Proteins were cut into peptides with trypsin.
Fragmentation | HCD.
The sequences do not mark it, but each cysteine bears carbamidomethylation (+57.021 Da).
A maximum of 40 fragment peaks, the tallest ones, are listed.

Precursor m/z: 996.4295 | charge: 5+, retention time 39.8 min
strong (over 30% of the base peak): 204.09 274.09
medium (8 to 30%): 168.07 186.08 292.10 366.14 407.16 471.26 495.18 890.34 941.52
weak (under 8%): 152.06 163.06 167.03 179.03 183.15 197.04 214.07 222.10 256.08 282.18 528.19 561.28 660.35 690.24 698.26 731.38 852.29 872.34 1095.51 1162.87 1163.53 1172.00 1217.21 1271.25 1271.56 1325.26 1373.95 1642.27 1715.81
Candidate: no peptide assigned
Measured neutral mass: 4977.111 Da